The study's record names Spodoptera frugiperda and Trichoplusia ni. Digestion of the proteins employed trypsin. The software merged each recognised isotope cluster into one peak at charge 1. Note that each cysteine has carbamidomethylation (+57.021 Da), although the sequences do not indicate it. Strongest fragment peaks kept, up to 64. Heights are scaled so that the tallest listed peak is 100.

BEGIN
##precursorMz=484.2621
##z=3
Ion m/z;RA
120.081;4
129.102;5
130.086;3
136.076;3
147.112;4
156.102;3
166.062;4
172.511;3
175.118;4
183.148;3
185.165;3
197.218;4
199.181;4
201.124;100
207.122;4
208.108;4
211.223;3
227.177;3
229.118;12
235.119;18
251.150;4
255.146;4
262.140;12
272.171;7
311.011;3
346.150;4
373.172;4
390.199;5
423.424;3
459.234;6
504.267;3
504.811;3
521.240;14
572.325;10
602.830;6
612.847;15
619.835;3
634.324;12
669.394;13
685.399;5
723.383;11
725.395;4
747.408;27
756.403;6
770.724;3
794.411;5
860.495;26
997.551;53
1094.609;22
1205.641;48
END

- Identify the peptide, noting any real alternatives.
  DIQPHLLLMQDK
Match confidence: near certain

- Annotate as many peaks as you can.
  {"147.11": "y_1", "262.14": "y_2", "390.20": "y_3", "521.24": "y_4", "634.32": "y_5", "747.41": "y_6", "860.50": "y_7", "997.55": "y_8", "1094.61": "y_9", "229.12": "b_2", "129.10": "y_1-H2O", "130.09": "y_1-NH3", "373.17": "y_3-NH3", "1205.64": "y_10-NH3", "602.83": "y_10-H2O²⁺", "201.12": "a_2", "199.18": "int(LL-CO)", "207.12": "int(PH-CO)", "227.18": "int(LL)", "235.12": "int(PH)", "251.15": "int(HL)"}

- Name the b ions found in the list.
  b2.

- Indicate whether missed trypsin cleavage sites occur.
  Missed cleavages: none.

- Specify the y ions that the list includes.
  y1, y2, y3, y4, y5, y6, y7, y8 and y9.

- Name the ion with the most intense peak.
  The identity of the m/z 201.124 peak is a_2: the first 2 residues (DI), charge 1+, minus CO.